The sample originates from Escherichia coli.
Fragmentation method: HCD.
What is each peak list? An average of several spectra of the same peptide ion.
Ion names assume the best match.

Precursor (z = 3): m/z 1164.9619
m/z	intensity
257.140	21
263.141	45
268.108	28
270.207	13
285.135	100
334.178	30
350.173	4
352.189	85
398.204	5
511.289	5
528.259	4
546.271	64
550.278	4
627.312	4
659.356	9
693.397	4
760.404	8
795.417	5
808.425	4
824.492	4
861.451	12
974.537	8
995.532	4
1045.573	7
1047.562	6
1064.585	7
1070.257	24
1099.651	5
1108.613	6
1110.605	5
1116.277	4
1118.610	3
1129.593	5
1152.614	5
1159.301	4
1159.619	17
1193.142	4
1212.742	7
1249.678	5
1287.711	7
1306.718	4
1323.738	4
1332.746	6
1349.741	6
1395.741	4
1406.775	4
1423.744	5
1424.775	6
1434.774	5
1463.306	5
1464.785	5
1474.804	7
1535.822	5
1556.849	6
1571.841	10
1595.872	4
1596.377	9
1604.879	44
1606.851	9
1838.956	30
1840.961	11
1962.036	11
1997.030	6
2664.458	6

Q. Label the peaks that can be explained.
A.
257.140 a2
285.135 b2
398.204 int. PSVN
511.289 int. PSVNL
546.271 y6
550.278 b5-H2O
659.356 y7
760.404 y8
795.417 b7
861.451 y9
974.537 y10
995.532 b9
1045.573 y11
1070.257 y30+++
1108.613 b10
1159.619 y12
1193.142 y22++
1249.678 y23++
1287.711 y13
1349.741 y25++
1434.774 y14
1463.306 y27++
1535.822 y15
1595.872 y30-H2O++
1596.377 y30-NH3++
1604.879 y30++
1997.030 y19

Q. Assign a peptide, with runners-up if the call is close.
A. FHPSVNLSILKFLGFEQTFKNALTTLPMGGGK [99%]